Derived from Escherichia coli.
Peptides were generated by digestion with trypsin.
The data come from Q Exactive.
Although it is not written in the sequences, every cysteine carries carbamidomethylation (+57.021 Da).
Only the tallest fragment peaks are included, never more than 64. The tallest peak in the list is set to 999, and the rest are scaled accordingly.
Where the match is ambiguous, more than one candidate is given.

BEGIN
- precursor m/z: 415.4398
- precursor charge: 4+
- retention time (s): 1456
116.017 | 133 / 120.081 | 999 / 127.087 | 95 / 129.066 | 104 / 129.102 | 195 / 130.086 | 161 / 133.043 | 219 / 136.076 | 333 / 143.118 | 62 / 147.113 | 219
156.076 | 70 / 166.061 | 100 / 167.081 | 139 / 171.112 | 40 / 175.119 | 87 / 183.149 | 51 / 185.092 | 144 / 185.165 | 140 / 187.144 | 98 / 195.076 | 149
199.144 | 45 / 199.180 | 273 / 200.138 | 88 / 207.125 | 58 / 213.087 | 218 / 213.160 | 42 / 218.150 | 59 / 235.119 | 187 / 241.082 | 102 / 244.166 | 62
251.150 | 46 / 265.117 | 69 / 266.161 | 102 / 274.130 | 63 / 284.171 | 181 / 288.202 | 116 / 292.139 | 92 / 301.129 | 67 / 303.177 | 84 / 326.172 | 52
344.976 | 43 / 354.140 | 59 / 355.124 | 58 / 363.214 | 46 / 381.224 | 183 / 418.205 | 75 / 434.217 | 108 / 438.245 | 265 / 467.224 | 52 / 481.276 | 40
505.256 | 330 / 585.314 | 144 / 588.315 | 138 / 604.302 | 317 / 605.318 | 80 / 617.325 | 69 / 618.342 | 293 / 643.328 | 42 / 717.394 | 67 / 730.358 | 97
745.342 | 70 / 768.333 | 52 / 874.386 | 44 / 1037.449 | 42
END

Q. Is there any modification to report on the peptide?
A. None.

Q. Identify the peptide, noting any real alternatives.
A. QENIHYECFGPHK
Posterior probability: 99%

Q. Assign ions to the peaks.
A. 120.081 -> imm. F, 129.102 -> y1-H2O, 130.086 -> y1-NH3, 133.043 -> imm. C(cam), 136.076 -> imm. Y, 147.113 -> y1, 241.082 -> b2-NH3, 266.161 -> y2-H2O, 284.171 -> y2, 292.139 -> internal-GPH, 354.140 -> b3-H2O, 355.124 -> b3-NH3, 363.214 -> y3-H2O, 381.224 -> y3, 438.245 -> y4, 467.224 -> b4-H2O, 585.314 -> y5, 745.342 -> y6, 768.333 -> b6-NH3, 874.386 -> y7, 1037.449 -> y8

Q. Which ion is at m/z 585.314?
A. The peak at m/z 585.314 is assigned to y5, which represents the last 5 residues (FGPHK), charge 1+.

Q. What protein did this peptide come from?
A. Flavohemoprotein (hmp, Q7ABK6), residues 382 to 394.

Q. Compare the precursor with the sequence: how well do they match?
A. The calculated m/z is 415.4400, so the error is -0.4 ppm.